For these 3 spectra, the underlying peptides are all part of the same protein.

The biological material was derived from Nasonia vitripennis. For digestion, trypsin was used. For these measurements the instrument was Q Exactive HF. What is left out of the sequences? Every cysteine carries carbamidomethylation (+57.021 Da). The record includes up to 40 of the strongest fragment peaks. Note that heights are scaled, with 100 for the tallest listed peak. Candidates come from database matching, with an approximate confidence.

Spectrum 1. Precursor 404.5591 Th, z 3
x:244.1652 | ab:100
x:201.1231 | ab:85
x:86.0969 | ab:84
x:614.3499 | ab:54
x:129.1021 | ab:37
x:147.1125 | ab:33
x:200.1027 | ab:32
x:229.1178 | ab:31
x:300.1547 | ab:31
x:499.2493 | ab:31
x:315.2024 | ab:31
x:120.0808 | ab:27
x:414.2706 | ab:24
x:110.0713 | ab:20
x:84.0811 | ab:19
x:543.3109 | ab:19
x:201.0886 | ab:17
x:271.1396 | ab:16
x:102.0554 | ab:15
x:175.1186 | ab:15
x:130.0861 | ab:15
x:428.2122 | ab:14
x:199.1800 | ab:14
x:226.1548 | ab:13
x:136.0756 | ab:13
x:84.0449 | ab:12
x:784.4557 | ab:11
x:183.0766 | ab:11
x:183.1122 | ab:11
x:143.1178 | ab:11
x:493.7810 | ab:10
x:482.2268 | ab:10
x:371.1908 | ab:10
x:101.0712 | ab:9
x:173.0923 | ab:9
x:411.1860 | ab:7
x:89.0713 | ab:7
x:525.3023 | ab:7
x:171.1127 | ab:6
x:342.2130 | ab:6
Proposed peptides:
#1 DLAQAVAEVAPK	0.99
Assignments:
x:244.1652 | ab:100 | label:y2
x:201.1231 | ab:85 | label:a2
x:86.0969 | ab:84 | label:imm. L/I
x:614.3499 | ab:54 | label:y6
x:129.1021 | ab:37 | label:y1-H2O
x:147.1125 | ab:33 | label:y1
x:200.1027 | ab:32 | label:int AQ
x:229.1178 | ab:31 | label:b2
x:300.1547 | ab:31 | label:b3
x:499.2493 | ab:31 | label:b5
x:315.2024 | ab:31 | label:y3
x:120.0808 | ab:27 | label:unassigned
x:414.2706 | ab:24 | label:y4
x:110.0713 | ab:20 | label:unassigned
x:84.0811 | ab:19 | label:imm. K-NH3
x:543.3109 | ab:19 | label:y5
x:201.0886 | ab:17 | label:int AE
x:271.1396 | ab:16 | label:int AQA
x:102.0554 | ab:15 | label:imm. E
x:175.1186 | ab:15 | label:unassigned
x:130.0861 | ab:15 | label:y1-NH3
x:428.2122 | ab:14 | label:b4
x:199.1800 | ab:14 | label:unassigned
x:226.1548 | ab:13 | label:y2-H2O
x:136.0756 | ab:13 | label:unassigned
x:84.0449 | ab:12 | label:imm. E-H2O
x:784.4557 | ab:11 | label:y8
x:183.0766 | ab:11 | label:int AE-H2O
x:183.1122 | ab:11 | label:unassigned
x:143.1178 | ab:11 | label:int AV-CO
x:493.7810 | ab:10 | label:unassigned
x:482.2268 | ab:10 | label:b5-NH3
x:371.1908 | ab:10 | label:int AVAE
x:101.0712 | ab:9 | label:imm. Q
x:173.0923 | ab:9 | label:int AE-CO
x:411.1860 | ab:7 | label:b4-NH3
x:89.0713 | ab:7 | label:unassigned
x:525.3023 | ab:7 | label:y5-H2O
x:171.1127 | ab:6 | label:int AV
x:342.2130 | ab:6 | label:unassigned

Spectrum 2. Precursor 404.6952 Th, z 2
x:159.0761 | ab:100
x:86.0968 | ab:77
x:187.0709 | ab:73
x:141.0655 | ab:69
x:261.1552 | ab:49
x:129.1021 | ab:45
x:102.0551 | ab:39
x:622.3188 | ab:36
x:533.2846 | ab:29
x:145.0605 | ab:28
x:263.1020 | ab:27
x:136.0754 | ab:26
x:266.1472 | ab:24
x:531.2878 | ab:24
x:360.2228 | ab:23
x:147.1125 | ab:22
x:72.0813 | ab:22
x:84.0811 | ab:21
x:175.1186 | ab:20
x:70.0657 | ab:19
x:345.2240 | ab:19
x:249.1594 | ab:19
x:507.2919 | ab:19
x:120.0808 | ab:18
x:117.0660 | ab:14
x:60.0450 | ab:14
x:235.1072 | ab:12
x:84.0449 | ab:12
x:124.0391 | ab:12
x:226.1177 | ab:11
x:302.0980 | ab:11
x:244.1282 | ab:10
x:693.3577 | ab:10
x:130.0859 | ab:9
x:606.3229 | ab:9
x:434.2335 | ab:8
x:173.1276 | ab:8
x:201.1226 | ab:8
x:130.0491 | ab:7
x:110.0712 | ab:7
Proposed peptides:
#1 GEDFVNK	0.99
Assignments:
x:159.0761 | ab:100 | label:a2
x:86.0968 | ab:77 | label:unassigned
x:187.0709 | ab:73 | label:b2
x:141.0655 | ab:69 | label:unassigned
x:261.1552 | ab:49 | label:y2
x:129.1021 | ab:45 | label:y1-H2O
x:102.0551 | ab:39 | label:imm. E
x:622.3188 | ab:36 | label:y5
x:533.2846 | ab:29 | label:unassigned
x:145.0605 | ab:28 | label:unassigned
x:263.1020 | ab:27 | label:unassigned
x:136.0754 | ab:26 | label:unassigned
x:266.1472 | ab:24 | label:unassigned
x:531.2878 | ab:24 | label:unassigned
x:360.2228 | ab:23 | label:y3
x:147.1125 | ab:22 | label:y1
x:72.0813 | ab:22 | label:imm. V
x:84.0811 | ab:21 | label:imm. K-NH3
x:175.1186 | ab:20 | label:unassigned
x:70.0657 | ab:19 | label:unassigned
x:345.2240 | ab:19 | label:unassigned
x:249.1594 | ab:19 | label:unassigned
x:507.2919 | ab:19 | label:y4
x:120.0808 | ab:18 | label:imm. F
x:117.0660 | ab:14 | label:unassigned
x:60.0450 | ab:14 | label:unassigned
x:235.1072 | ab:12 | label:unassigned
x:84.0449 | ab:12 | label:imm. E-H2O
x:124.0391 | ab:12 | label:unassigned
x:226.1177 | ab:11 | label:unassigned
x:302.0980 | ab:11 | label:b3
x:244.1282 | ab:10 | label:y2-NH3
x:693.3577 | ab:10 | label:unassigned
x:130.0859 | ab:9 | label:y1-NH3
x:606.3229 | ab:9 | label:unassigned
x:434.2335 | ab:8 | label:unassigned
x:173.1276 | ab:8 | label:unassigned
x:201.1226 | ab:8 | label:unassigned
x:130.0491 | ab:7 | label:unassigned
x:110.0712 | ab:7 | label:unassigned

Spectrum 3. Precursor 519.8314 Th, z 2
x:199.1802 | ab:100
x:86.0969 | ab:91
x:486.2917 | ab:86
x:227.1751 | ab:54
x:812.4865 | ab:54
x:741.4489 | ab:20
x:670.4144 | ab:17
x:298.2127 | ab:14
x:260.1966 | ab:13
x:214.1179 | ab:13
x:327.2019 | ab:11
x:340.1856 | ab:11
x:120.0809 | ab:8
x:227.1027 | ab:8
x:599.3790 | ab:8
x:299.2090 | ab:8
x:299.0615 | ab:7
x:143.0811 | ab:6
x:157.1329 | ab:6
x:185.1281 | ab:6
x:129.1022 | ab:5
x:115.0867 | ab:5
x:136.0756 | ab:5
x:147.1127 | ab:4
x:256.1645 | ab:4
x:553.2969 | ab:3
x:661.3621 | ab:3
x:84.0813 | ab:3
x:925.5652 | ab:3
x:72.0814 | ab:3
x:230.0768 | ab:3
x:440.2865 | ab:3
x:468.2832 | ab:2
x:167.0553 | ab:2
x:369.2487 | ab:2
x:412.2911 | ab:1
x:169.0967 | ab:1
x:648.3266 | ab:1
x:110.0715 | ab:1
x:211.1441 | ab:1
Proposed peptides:
#1 LLAAAIPELK	0.99
Assignments:
x:199.1802 | ab:100 | label:a2
x:86.0969 | ab:91 | label:imm. L/I
x:486.2917 | ab:86 | label:y4
x:227.1751 | ab:54 | label:b2
x:812.4865 | ab:54 | label:y8
x:741.4489 | ab:20 | label:y7
x:670.4144 | ab:17 | label:y6
x:298.2127 | ab:14 | label:b3
x:260.1966 | ab:13 | label:y2
x:214.1179 | ab:13 | label:int AAA
x:327.2019 | ab:11 | label:int LAAA
x:340.1856 | ab:11 | label:int IPE
x:120.0809 | ab:8 | label:unassigned
x:227.1027 | ab:8 | label:int PE
x:599.3790 | ab:8 | label:y5
x:299.2090 | ab:8 | label:unassigned
x:299.0615 | ab:7 | label:unassigned
x:143.0811 | ab:6 | label:int AA
x:157.1329 | ab:6 | label:int LA-CO
x:185.1281 | ab:6 | label:int LA
x:129.1022 | ab:5 | label:y1-H2O
x:115.0867 | ab:5 | label:int AA-CO
x:136.0756 | ab:5 | label:unassigned
x:147.1127 | ab:4 | label:y1
x:256.1645 | ab:4 | label:int LAA
x:553.2969 | ab:3 | label:unassigned
x:661.3621 | ab:3 | label:unassigned
x:84.0813 | ab:3 | label:imm. K-NH3
x:925.5652 | ab:3 | label:y9
x:72.0814 | ab:3 | label:unassigned
x:230.0768 | ab:3 | label:unassigned
x:440.2865 | ab:3 | label:b5
x:468.2832 | ab:2 | label:y4-H2O
x:167.0553 | ab:2 | label:unassigned
x:369.2487 | ab:2 | label:b4
x:412.2911 | ab:1 | label:a5
x:169.0967 | ab:1 | label:unassigned
x:648.3266 | ab:1 | label:unassigned
x:110.0715 | ab:1 | label:unassigned
x:211.1441 | ab:1 | label:int IP

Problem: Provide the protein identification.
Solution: Malate dehydrogenase (A0A7M7Q803).

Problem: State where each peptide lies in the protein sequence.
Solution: DLAQAVAEVAPK (126-137), LLAAAIPELK (318-327), GEDFVNK (333-339).

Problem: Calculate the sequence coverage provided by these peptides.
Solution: Covered: 29 of 341 residues = 9%.